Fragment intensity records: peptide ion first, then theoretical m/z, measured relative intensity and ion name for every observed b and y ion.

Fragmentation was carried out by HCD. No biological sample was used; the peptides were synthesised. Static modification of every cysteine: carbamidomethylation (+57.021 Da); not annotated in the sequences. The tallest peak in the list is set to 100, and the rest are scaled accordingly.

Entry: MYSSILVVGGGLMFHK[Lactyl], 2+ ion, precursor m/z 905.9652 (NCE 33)
* 110.071|7 <immonium H>
* 634.302|22 <y4>
* 747.386|13 <y5>
* 794.412|4 <b7>
* 861.429|15 <y7>
* 893.480|11 <b8>
* 918.450|100 <y8>
* 950.502|4 <b9>
* 1064.544|8 <b11>
* 1177.629|6 <b12>
* 1455.737|4 <b14>

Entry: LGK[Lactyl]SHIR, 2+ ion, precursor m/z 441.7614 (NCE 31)
* 171.113|15 <b2>
* 175.119|38 <y1>
* 256.651|3 <y4++>
* 288.203|21 <y2>
* 298.164|1 <b5++>
* 356.709|30 <y5++>
* 371.229|28 <b3>
* 385.219|89 <y6++>
* 425.262|26 <y3>
* 458.261|2 <b4>
* 512.294|92 <y4>
* 595.320|9 <b5>
* 708.404|5 <b6>
* 712.410|28 <y5>
* 769.432|100 <y6>

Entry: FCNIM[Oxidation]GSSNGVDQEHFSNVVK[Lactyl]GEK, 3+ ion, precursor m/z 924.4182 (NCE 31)
* 147.113|36 <y1>
* 276.155|11 <y2>
* 333.177|70 <y3>
* 632.361|26 <y5>
* 673.341|9 <y11++>
* 682.269|2 <b5>
* 731.430|14 <y6>
* 739.290|8 <b6>
* 794.884|15 <y13++>
* 845.473|15 <y7>
* 872.929|9 <y15++>
* 913.354|4 <b8>
* 929.950|3 <y16++>
* 932.505|43 <y8>
* 973.466|31 <y17++>
* 1016.982|26 <y18++>
* 1045.493|100 <y19++>
* 1079.573|35 <y9>
* 1119.011|30 <y20++>
* 1175.553|9 <y21++>
* 1216.632|13 <y10>
* 1232.574|1 <y22++>
* 1345.675|10 <y11>
* 1588.760|24 <y13>
* 1687.829|1 <y14>

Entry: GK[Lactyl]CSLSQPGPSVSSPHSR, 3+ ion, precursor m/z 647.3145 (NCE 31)
* 175.119|28 <y1>
* 248.635|4 <y4++>
* 258.145|31 <b2>
* 262.151|3 <y2>
* 385.201|2 <y7++>
* 418.175|4 <b3>
* 428.717|2 <y8++>
* 477.244|22 <y9++>
* 494.232|1 <b9++>
* 496.263|16 <y4>
* 505.208|8 <b4>
* 505.754|13 <y10++>
* 554.281|34 <y11++>
* 583.295|10 <y5>
* 618.292|6 <b5>
* 635.808|3 <b12++>
* 670.327|27 <y6>
* 705.324|100 <b6>
* 761.884|3 <y15++>
* 769.395|6 <y7>
* 856.427|5 <y8>
* 953.480|8 <y9>
* 1010.501|6 <y10>
* 1107.554|28 <y11>
* 1322.645|1 <y13>

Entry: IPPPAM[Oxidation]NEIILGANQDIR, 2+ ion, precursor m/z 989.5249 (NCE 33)
* 175.119|24 <y1>
* 211.144|36 <b2>
* 288.203|55 <y2>
* 773.390|23 <y7>
* 835.930|7 <y15++>
* 884.457|97 <y16++>
* 886.474|26 <y8>
* 932.983|100 <y17++>
* 979.492|6 <b9>
* 999.558|28 <y9>
* 1112.642|16 <y10>
* 1241.685|7 <y11>
* 1355.728|11 <y12>
* 1670.853|15 <y15>
* 1767.906|28 <y16>

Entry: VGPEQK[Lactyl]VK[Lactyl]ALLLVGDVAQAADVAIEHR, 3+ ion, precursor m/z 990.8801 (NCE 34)
* 157.097|3 <b2>
* 175.119|31 <y1>
* 254.150|5 <b3>
* 312.178|49 <y2>
* 383.193|7 <b4>
* 441.220|28 <y3>
* 491.259|4 <y9++>
* 505.779|57 <b8++>
* 511.251|9 <b5>
* 541.298|65 <b9++>
* 554.305|17 <y4>
* 555.289|9 <y10++>
* 590.807|5 <y11++>
* 597.840|45 <b10++>
* 625.342|35 <y5>
* 654.382|21 <b11++>
* 710.924|13 <b12++>
* 711.367|23 <b6>
* 724.410|63 <y6>
* 760.458|4 <b13++>
* 810.436|32 <b7>
* 832.442|3 <y16++>
* 839.437|46 <y7>
* 910.474|69 <y8>
* 981.511|98 <y9>
* 1010.552|20 <b8>
* 1081.589|75 <b9>
* 1109.570|69 <y10>
* 1180.607|100 <y11>
* 1194.673|68 <b10>
* 1279.675|24 <y12>
* 1307.757|34 <b11>
* 1394.702|20 <y13>
* 1420.841|14 <b12>
* 1451.724|89 <y14>
* 1550.792|33 <y15>
* 1663.876|14 <y16>
* 1776.960|4 <y17>

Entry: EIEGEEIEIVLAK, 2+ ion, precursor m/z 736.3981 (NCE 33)
* 147.113|69 <y1>
* 218.150|76 <y2>
* 243.134|100 <b2>
* 331.234|78 <y3>
* 372.177|27 <b3>
* 430.302|83 <y4>
* 543.386|60 <y5>
* 558.241|32 <b5>
* 672.429|75 <y6>
* 687.283|21 <b6>
* 785.513|63 <y7>
* 800.367|35 <b7>
* 914.556|51 <y8>
* 1100.620|93 <y10>
* 1229.662|79 <y11>

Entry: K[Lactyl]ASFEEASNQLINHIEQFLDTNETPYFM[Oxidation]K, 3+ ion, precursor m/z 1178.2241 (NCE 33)
* 147.113|13 <y1>
* 272.160|84 <b2>
* 294.148|31 <y2>
* 359.193|96 <b3>
* 441.217|29 <y3>
* 506.261|6 <b4>
* 635.304|7 <b5>
* 701.333|100 <y5>
* 764.346|10 <b6>
* 802.380|19 <y6>
* 931.423|8 <y7>
* 1045.466|11 <y8>
* 1146.514|11 <y9>
* 1164.517|5 <b10>
* 1261.541|9 <y10>
* 1374.625|8 <y11>
* 1546.728|6 <b26++>

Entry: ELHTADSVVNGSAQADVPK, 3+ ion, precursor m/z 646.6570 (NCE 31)
* 147.113|41 <y1>
* 241.124|15 <b4++>
* 243.134|24 <b2>
* 244.166|100 <y2>
* 276.642|3 <b5++>
* 329.182|7 <y6++>
* 343.234|25 <y3>
* 364.701|3 <y7++>
* 377.672|4 <b7++>
* 380.193|10 <b3>
* 408.217|7 <y8++>
* 427.206|12 <b8++>
* 493.749|5 <y10++>
* 529.298|26 <y5>
* 552.278|14 <b5>
* 636.333|2 <y13++>
* 657.357|19 <y6>
* 667.305|14 <b6>
* 728.394|26 <y7>
* 754.337|64 <b7>
* 815.426|27 <y8>
* 853.405|56 <b8>
* 872.447|14 <y9>
* 952.473|22 <b9>